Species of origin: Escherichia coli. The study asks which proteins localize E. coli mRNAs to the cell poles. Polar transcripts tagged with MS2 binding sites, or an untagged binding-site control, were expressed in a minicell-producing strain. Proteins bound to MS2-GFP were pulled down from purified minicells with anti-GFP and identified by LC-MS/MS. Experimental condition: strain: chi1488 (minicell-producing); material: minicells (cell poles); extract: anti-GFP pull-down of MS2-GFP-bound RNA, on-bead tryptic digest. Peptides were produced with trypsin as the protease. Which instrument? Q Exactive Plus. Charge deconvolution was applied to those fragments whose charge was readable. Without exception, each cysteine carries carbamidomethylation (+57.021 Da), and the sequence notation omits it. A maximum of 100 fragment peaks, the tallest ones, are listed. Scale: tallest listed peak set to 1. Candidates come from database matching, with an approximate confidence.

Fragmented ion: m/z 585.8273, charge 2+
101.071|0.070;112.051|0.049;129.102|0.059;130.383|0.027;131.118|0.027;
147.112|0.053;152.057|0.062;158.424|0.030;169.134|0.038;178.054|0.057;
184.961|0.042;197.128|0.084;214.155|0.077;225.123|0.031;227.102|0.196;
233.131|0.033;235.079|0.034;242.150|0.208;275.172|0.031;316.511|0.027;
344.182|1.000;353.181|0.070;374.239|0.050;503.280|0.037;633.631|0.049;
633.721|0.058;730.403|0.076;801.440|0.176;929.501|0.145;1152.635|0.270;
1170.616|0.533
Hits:
1) QLQANIEVQK, 0.99
Mods: none
Calculated monoisotopic mass: 1169.6404 Da
Explained intensity: 29%
Bond coverage: 7 of 9
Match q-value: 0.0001
Residues the ladder does not order: Q1-L2, N5-I6
Peak annotations: y1 at 147.112, y2 at 275.172, y3 at 374.239, y4 at 503.280, y6 at 730.403, y7 at 801.440, y8 at 929.501, b2 at 242.150, y1-H2O at 129.102, b2-NH3 at 225.123, b3-NH3 at 353.181, a1 at 101.071, a2 at 214.155